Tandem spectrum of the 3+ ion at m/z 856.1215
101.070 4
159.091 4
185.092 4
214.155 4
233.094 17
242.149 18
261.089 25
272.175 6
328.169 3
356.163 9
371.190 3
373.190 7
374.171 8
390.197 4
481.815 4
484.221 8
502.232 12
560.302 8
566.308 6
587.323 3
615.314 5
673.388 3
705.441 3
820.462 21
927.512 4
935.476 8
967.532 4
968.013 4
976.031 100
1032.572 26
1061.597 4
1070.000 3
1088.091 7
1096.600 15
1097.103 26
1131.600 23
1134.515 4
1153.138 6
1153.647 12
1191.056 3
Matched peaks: 976.031 [y(18)(2+)] | 1097.103 [y(20)(2+) iso1] | 1032.572 [y(19)(2+)] | 261.089 [b(2)] | 1131.600 [y(10)] | 820.462 [y(7)] | 242.149 [int(IQ)] | 233.094 [a(2)] | 1096.600 [y(20)(2+)] | 502.232 [b(4)] | 1153.647 [y(21)(2+) iso1] | 356.163 [b(3)-H2O] | 374.171 [b(3)] | 484.221 [b(4)-H2O] | 560.302 [y(5)] | 935.476 [y(8)] | 1088.091 [y(20)-NH3(2+)] | 373.190 [int(MIQ)] | 566.308 [y(10)(2+)] | 1153.138 [y(21)(2+)] | 615.314 [b(5)] | 967.532 [y(18)-NH3(2+)] | 390.197 [y(3)] | 927.512 [y(17)(2+)] | 101.070 [immonium Q] | 214.155 [int(IQ-CO)] | 673.388 [y(6)] | 587.323 [a(5)]
Best candidate: EMIQLPGARPILDPVDFLGLQDK isolated at M+1, 0.90
Protein's organism: Homo sapiens; Observed mass: 2565.343 Da (M+1 peak)

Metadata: In terms of species, the sample is from Homo sapiens. Proteolytic enzyme: trypsin. Fragmented using HCD.